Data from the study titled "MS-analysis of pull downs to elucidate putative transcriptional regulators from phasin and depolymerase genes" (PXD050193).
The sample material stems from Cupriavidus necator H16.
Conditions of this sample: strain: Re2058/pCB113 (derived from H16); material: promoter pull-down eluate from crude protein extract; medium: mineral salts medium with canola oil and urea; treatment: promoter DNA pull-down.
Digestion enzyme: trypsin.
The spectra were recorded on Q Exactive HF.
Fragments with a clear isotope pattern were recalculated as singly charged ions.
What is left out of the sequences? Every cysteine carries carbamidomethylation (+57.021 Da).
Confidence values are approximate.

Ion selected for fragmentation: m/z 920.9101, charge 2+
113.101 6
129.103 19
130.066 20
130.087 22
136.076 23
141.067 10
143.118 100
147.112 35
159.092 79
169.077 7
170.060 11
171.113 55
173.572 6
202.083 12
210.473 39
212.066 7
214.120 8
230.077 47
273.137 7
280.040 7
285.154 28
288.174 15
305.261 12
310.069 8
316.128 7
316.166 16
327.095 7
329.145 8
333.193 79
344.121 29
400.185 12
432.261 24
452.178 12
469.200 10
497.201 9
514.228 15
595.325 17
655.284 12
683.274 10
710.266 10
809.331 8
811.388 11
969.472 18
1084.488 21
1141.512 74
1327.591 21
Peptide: AVNDNWGN[+0.9840]GTSEYVWK
Reliability: almost certain, 99%
Next best: n/a
Modified residues: deamidation on N8 | Explained intensity: 79% | Bonds covered: 12 of 15 | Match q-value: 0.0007 | Protein match: OmpA family protein (H16_A0788, Q0KDI6) | Protein positions: 31-46 | Neutral mass: 1839.806 Da
Fragment assignments:
- a2, 143.118
- imm(W), 159.092
- y2, 333.193
- y10, 1141.512
- b2, 171.113
- internal ND, 230.077
- y1, 147.112
- internal NDN, 344.121
- b3, 285.154
- y3, 432.261
- imm(Y), 136.076
- y1-NH3, 130.087
- y9, 1084.488
- y11, 1327.591
- y1-H2O, 129.103
- y8, 969.472
- y4, 595.325
- y2-NH3, 316.166
- b5, 514.228
- internal ND-CO, 202.083
- b4, 400.185
- y11-H2O 2+, 655.284
- y6, 811.388
- b6-NH3, 683.274
- b5-NH3, 497.201
- internal VND, 329.145
- internal VN, 214.120